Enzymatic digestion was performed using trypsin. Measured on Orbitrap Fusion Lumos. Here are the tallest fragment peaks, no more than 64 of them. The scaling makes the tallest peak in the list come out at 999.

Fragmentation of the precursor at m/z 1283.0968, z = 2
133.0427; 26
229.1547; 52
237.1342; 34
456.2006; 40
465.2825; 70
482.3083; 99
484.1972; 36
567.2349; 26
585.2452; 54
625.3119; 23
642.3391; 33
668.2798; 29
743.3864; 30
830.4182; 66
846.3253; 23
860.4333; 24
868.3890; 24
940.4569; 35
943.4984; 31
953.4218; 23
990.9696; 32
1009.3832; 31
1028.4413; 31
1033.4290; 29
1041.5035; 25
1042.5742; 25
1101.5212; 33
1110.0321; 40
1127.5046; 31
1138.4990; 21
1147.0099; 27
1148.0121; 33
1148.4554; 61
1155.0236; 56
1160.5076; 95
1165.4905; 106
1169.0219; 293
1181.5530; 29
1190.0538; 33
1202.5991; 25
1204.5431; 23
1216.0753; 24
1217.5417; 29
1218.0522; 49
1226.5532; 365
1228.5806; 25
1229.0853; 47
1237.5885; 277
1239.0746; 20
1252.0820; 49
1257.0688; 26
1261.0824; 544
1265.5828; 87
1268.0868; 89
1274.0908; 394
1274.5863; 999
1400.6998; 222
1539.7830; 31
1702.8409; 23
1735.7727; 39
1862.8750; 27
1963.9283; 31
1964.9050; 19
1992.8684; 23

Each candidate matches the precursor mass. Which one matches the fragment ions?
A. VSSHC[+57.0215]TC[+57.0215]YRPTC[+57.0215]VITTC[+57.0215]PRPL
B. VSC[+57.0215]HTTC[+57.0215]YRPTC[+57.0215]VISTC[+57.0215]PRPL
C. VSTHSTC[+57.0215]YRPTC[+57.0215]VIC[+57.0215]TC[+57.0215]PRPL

B, sequence VSC[+57.0215]HTTC[+57.0215]YRPTC[+57.0215]VISTC[+57.0215]PRPL.

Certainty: 99%
Ion assignments:
imm(C(cam))	133.0427
y2	229.1547
a4	456.2006
y4-NH3	465.2825
y4	482.3083
b4	484.1972
b5-H2O	567.2349
b5	585.2452
y5-NH3	625.3119
y5	642.3391
b6-H2O	668.2798
y6	743.3864
y7	830.4182
b7	846.3253
y14^2	860.4333
b14^2	868.3890
y15^2	940.4569
y8	943.4984
b16-H2O^2	953.4218
y16^2	990.9696
b8	1009.3832
b17-H2O^2	1033.4290
y17^2	1041.5035
y9	1042.5742
y18-NH3^2	1101.5212
y18^2	1110.0321
b9-NH3	1148.4554
b19-NH3^2	1160.5076
b9	1165.4905
b19^2	1169.0219
y19^2	1190.0538
y10	1202.5991
b20^2	1217.5417
b20^2 M+1	1218.0522
p-H2O^2	1274.0908
p-NH3^2	1274.5863
y12	1400.6998
y13-NH3	1539.7830
y14-NH3	1702.8409
b14	1735.7727
y15-NH3	1862.8750
y16-NH3	1963.9283